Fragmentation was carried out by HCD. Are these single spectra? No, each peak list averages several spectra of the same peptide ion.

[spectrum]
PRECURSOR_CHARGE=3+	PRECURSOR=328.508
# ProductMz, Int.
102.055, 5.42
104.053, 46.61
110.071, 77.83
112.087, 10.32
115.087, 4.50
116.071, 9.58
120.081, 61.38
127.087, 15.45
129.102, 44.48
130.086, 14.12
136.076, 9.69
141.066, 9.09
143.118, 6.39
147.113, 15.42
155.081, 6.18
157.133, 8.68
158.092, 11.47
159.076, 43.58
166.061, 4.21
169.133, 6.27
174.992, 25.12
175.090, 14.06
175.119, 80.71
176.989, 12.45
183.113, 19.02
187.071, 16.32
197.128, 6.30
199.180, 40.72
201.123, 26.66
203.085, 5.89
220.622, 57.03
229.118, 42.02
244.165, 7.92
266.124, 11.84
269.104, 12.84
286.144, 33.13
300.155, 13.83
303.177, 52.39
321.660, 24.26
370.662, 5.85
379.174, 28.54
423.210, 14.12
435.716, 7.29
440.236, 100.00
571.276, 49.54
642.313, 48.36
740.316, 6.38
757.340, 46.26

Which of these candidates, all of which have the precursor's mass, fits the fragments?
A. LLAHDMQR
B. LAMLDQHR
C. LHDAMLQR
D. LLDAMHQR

D, which is LLDAMHQR.

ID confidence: 99%
Peak identities: 440.236 y3; 175.119 y1; 110.071 Imm-H; 220.622 y3++; 303.177 y2; 571.276 y4; 642.313 y5; 104.053 Imm-M; 757.340 y6; 159.076 int. DA-CO; 229.118 int. LD; 199.180 a2; 286.144 y4++; 379.174 y6++; 201.123 int. LD-CO; 321.660 y5++; 187.071 int. DA; 423.210 y3-NH3; 175.090 int. AM-CO; 300.155 int. LDA; 269.104 int. MH; 266.124 int. HQ; 158.092 y1-NH3; 112.087 Imm-R-NH3; 435.716 y7++; 740.316 y6-NH3; 203.085 int. AM; 370.662 y6-NH3++